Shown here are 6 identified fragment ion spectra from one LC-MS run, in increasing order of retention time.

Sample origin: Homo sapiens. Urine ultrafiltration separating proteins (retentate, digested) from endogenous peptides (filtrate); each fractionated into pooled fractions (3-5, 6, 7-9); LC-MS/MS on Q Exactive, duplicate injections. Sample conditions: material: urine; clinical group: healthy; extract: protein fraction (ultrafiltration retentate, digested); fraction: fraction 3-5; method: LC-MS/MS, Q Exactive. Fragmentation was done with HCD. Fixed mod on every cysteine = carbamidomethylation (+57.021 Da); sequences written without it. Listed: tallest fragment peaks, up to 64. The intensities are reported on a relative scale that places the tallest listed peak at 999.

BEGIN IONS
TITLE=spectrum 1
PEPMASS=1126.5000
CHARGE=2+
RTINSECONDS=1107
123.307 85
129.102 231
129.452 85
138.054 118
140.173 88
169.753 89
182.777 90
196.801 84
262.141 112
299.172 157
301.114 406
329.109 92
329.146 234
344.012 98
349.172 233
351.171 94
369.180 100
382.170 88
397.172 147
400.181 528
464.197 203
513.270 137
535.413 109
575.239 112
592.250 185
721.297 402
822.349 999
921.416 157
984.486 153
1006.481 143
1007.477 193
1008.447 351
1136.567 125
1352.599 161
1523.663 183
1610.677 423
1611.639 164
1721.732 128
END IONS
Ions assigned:
y(2): 262.141
int NAL: 299.172
int DNA: 301.114
b(3): 329.146
y(3): 349.172
b(4)-H2O: 382.170
b(4): 400.181
y(4): 464.197
b(5): 513.270
y(5)-NH3: 575.239
y(5): 592.250
y(6): 721.297
y(7): 822.349
y(8): 921.416
y(9): 1008.447
y(12): 1352.599
y(14): 1523.663
y(15): 1610.677
y(16)-NH3: 1721.732
Match: VDNALQSGNSQESVTEQDSKD as its M+1 isotope (fairly confident, 90%)
Theoretical neutral mass: 2249.9884 Da; Backbone bonds with an ion: 14 of 20; Residues the ladder does not order: V1-N3, G8-N9, S10-E12, K20-D21

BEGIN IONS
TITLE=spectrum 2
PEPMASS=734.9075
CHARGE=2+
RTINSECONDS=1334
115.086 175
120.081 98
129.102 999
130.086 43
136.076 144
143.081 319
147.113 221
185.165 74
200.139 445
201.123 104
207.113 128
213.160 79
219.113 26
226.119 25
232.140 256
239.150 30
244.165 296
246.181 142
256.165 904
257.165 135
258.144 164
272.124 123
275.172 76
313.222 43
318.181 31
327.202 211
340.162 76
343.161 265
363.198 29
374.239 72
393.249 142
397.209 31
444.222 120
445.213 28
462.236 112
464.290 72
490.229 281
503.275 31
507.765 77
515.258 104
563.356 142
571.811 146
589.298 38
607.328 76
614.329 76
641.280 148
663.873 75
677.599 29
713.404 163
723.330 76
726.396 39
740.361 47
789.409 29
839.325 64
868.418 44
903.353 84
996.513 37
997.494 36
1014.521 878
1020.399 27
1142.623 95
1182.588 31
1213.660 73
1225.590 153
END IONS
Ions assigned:
a(1): 115.086
y(1)-H2O: 129.102
y(1)-NH3: 130.086
b(1): 143.081
y(1): 147.113
int AK: 200.139
int PQ: 226.119
b(2): 256.165
y(2)-NH3: 258.144
y(2): 275.172
int LAK: 313.222
b(3): 327.202
int PQN: 340.162
y(3): 374.239
y(9)++: 507.765
y(10)++: 571.811
y(11)++: 607.328
y(12)++: 663.873
precursor-NH3++: 726.396
y(7): 789.409
y(9)-H2O: 996.513
y(9)-NH3: 997.494
y(9): 1014.521
y(10): 1142.623
y(11): 1213.660
Match: (carb)-VLAKPQNTAEVQK (confident, 99%)
Theoretical neutral mass: 1467.8045 Da; Backbone bonds with an ion: 8 of 12; Residues the ladder does not order: P5-Q6, N7-E10

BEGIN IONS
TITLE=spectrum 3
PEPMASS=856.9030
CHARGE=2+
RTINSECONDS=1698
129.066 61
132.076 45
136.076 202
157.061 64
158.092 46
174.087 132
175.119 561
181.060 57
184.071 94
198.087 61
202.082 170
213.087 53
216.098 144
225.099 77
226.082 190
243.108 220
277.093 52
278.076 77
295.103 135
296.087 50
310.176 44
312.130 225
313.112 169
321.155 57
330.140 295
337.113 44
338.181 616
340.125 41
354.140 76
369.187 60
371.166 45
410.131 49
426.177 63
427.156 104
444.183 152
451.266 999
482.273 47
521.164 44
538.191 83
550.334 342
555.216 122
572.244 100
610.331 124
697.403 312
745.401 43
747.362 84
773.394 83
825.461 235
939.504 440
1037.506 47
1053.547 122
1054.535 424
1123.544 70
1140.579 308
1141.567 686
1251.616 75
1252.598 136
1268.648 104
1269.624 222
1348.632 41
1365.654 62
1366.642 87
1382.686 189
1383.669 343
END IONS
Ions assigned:
imm. Y: 136.076
y(1)-NH3: 158.092
a(2): 174.087
y(1): 175.119
b(2)-H2O: 184.071
int SQ-H2O: 198.087
b(2): 202.082
int SQ: 216.098
int QN: 243.108
b(3)-H2O: 312.130
b(3)-NH3: 313.112
y(2)-NH3: 321.155
b(3): 330.140
y(2): 338.181
int QNQ: 371.166
b(4)-H2O: 426.177
b(4)-NH3: 427.156
b(4): 444.183
y(3): 451.266
y(4): 550.334
b(5)-NH3: 555.216
b(5): 572.244
y(5): 697.403
y(12)-H2O++: 747.362
y(6): 825.461
y(7): 939.504
y(8)-NH3: 1037.506
y(8): 1054.535
y(9)-H2O: 1123.544
y(9): 1141.567
y(10)-H2O: 1251.616
y(10)-NH3: 1252.598
y(10): 1269.624
y(11)-H2O: 1365.654
y(11)-NH3: 1366.642
y(11): 1383.669
Match: NSQNQSN(deam)NQFVLYR (confident, 98%)
Theoretical neutral mass: 1711.7914 Da; Backbone bonds with an ion: 12 of 13; Residues the ladder does not order: N1-S2

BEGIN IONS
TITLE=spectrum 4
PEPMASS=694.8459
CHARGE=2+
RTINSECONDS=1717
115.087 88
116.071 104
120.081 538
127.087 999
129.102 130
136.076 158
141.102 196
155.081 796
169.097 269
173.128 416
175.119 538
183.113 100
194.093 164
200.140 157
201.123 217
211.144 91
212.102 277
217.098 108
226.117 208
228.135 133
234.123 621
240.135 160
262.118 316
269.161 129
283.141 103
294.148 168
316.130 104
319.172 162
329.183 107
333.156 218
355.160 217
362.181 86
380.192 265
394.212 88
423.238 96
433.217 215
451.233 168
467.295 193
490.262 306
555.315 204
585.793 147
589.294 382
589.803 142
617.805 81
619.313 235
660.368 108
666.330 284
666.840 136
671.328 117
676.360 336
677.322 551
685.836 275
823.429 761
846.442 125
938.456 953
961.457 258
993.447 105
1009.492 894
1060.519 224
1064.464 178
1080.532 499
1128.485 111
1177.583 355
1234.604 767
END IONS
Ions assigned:
imm. F: 120.081
a(2): 127.087
int PA-CO: 141.102
b(2): 155.081
int PA: 169.097
y(1): 175.119
b(3)-H2O: 194.093
b(3): 212.102
int GPA: 226.117
int PAA: 240.135
int PAAD: 355.160
b(5)-H2O: 362.181
b(5): 380.192
b(6)-H2O: 433.217
b(6): 451.233
y(4): 490.262
y(11)++: 589.294
y(12)++: 617.805
y(13)++: 666.330
y(6): 676.360
precursor-H2O++: 685.836
y(7): 823.429
y(8): 938.456
y(9): 1009.492
y(10): 1080.532
y(11): 1177.583
y(12): 1234.604
Match: GPGPAADFSVSVER (confident, 99%)
Theoretical neutral mass: 1387.6732 Da; Backbone bonds with an ion: 10 of 13; Residues the ladder does not order: S9-V10, S11-E13

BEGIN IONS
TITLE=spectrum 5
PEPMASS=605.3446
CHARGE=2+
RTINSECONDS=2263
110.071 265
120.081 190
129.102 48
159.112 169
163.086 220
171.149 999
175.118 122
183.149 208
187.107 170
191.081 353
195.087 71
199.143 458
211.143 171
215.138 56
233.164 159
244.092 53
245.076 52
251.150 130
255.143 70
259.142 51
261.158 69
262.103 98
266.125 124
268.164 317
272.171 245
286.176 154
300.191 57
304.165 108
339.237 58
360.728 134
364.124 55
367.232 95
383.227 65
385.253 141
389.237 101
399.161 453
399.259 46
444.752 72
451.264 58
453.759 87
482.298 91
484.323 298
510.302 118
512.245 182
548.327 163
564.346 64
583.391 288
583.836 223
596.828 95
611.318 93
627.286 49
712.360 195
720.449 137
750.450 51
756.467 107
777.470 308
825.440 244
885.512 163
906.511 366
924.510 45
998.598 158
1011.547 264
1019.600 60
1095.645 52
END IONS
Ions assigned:
imm. H: 110.071
imm. F: 120.081
a(1): 163.086
y(1): 175.118
b(1): 191.081
y(2)-NH3: 255.143
y(2): 272.171
b(2): 304.165
y(6)++: 360.728
y(3): 385.253
y(7)++: 389.237
y(8)-H2O++: 444.752
y(8)++: 453.759
y(4): 484.323
y(9)++: 510.302
y(5): 583.391
precursor-NH3++: 596.828
b(5): 627.286
y(6): 720.449
y(7): 777.470
y(8): 906.511
y(9): 1019.600
Match: (carb)-FIEGHVVIPR (fairly confident, 90%)
Theoretical neutral mass: 1208.6666 Da; Backbone bonds with an ion: 9 of 9; Residues the ladder does not order: none

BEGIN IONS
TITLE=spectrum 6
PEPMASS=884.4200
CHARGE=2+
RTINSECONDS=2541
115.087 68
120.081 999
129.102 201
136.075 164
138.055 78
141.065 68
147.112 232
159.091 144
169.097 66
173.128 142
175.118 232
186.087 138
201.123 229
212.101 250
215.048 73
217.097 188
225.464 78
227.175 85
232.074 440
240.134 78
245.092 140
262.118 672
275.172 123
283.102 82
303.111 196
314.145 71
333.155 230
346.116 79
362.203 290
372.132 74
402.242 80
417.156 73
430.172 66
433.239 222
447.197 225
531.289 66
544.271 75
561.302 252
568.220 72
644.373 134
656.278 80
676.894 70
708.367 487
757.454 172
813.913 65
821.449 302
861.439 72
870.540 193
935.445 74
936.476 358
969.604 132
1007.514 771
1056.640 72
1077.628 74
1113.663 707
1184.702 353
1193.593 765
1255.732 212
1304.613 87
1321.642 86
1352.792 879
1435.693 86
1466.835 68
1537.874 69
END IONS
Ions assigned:
imm. F: 120.081
y(1)-H2O: 129.102
y(1): 147.112
imm. W: 159.091
int NA: 186.087
y(2)-NH3: 201.123
b(2)-NH3: 245.092
b(2): 262.118
y(3): 275.172
int ANQ: 314.145
b(3): 333.155
y(4): 362.203
b(4)-NH3: 430.172
y(5): 433.239
b(4): 447.197
y(6)-NH3: 544.271
y(6): 561.302
y(7): 708.367
y(8): 821.449
y(9): 936.476
y(10): 1007.514
y(11): 1193.593
y(12)-NH3: 1304.613
y(12): 1321.642
y(13): 1435.693
Match: FNANQWADIFQASGAK (fairly confident, 90%)
Theoretical neutral mass: 1766.8376 Da; Backbone bonds with an ion: 13 of 15; Residues the ladder does not order: F1-N2, G14-A15